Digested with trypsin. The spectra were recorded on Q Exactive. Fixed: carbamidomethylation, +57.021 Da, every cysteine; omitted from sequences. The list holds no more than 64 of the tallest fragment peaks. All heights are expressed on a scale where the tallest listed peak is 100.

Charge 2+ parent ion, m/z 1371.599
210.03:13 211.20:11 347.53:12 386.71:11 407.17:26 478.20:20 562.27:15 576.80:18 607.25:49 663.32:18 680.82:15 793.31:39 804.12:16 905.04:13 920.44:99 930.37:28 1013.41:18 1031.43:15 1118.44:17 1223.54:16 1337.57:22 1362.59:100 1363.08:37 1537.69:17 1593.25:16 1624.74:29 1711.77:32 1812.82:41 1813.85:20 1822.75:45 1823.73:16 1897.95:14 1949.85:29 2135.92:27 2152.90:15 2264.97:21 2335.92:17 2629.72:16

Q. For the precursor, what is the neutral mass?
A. A neutral mass of 2741.183 Da follows from (m/z − 1.00728) × 2.

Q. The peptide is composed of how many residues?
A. Residues: 25.

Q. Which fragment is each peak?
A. 562.27 [y4], 663.32 [y5], 920.44 [y7], 1223.54 [y10], 1337.57 [y11], 1537.69 [y13], 1624.74 [y14], 1711.77 [y15], 1812.82 [y16], 1949.85 [y17], 2135.92 [y19], 2264.97 [y20], 407.17 [b4], 478.20 [b5], 607.25 [b6], 793.31 [b8], 930.37 [b9], 1031.43 [b10], 1118.44 [b11], 1822.75 [b18], 1013.41 [b10-H2O], 1362.59 [precursor-H2O++], 1363.08 [precursor-NH3++]

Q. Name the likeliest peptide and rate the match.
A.
- (pyro)-QASHAEGEHTSSSLNSTDWATQMQR (prob. 99%)

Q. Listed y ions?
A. y4, y5, y7, y10, y11, y13, y14, y15, y16, y17, y19 and y20.

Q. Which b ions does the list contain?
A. b4, b5, b6, b8, b9, b10, b11 and b18.

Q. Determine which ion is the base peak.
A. The peak at m/z 1362.59 is the ion precursor-H2O++, which here means the whole peptide after loss of water.